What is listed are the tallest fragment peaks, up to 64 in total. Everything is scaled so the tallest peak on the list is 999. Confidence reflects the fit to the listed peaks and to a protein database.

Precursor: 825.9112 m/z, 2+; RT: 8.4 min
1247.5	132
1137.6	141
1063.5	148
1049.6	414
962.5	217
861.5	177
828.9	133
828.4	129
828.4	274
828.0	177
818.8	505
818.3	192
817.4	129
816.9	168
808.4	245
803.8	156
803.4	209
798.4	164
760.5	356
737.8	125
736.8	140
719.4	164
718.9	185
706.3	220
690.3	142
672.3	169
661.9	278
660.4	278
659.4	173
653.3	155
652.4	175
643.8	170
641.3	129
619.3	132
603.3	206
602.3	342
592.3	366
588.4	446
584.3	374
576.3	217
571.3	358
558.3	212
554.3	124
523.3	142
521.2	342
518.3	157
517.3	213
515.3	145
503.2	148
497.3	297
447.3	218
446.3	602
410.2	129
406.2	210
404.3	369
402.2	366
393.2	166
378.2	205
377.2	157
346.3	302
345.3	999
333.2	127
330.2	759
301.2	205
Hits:
  TLDGQSSTTTAAATPTK, 99%
Modifications: none | Theoretical neutral mass: 1649.8108 Da | Precursor error: -1.8 ppm | Explained intensity: 41% | Backbone bonds with an ion: 12 of 16 | Organism: Saccharomyces cerevisiae | Neutral mass: 1649.808 Da | Order taken from the database: T1-L2, G4-Q5, P15-K17
Matched peaks: 330.2 b3, 345.3 y3, 446.3 y4, 447.3 y4 M+1, 497.3 b5-18, 515.3 b5, 517.3 y5, 584.3 b6-18, 588.4 y6, 602.3 b6, 659.4 y7, 672.3 b7-17, 718.9 y15^2, 760.5 y8, 816.9 precursor-18^2, 861.5 y9, 962.5 y10, 1049.6 y11, 1063.5 b11

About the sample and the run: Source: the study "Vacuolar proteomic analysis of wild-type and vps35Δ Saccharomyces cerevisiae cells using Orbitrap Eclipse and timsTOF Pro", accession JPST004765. Species sampled: Saccharomyces cerevisiae. Recorded for this sample: strain: BY4741; material: isolated vacuoles; genotype: vps35 deletion; time: stationary phase. Proteins were cut into peptides with trypsin. Fragment m/z values are accurate only to about 0.5.